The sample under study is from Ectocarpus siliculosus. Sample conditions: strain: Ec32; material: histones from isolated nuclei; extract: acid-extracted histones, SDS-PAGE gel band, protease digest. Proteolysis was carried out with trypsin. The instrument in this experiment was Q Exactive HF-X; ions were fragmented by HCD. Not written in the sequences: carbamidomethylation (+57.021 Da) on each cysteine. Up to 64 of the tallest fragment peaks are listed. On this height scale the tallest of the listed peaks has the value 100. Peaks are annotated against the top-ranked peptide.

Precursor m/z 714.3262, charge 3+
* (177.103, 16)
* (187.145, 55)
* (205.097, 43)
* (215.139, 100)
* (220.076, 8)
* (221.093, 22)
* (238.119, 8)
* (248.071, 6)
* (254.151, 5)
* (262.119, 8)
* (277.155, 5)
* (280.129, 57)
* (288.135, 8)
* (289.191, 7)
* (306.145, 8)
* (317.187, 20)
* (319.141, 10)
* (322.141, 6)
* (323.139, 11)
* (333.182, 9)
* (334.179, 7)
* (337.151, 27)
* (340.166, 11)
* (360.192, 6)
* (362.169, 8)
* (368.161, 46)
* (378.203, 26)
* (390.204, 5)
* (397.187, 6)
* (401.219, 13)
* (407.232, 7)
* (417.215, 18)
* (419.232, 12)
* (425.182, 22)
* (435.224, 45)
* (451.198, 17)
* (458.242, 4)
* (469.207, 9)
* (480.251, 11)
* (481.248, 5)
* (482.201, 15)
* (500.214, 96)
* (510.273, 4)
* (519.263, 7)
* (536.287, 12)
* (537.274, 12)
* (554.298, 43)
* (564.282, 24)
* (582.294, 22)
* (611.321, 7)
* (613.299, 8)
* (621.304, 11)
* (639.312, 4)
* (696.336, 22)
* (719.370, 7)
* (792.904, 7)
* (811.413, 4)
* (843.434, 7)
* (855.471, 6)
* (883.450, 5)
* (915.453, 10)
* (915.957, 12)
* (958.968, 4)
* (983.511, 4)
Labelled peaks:
| m/z | ion |
|---|---|
| 220.076 | a2 |
| 248.071 | b2 |
| 397.187 | y6++ |
Proposed sequence: CSGSTFLVFADYM(ox)RAPM(ox)R [0.60]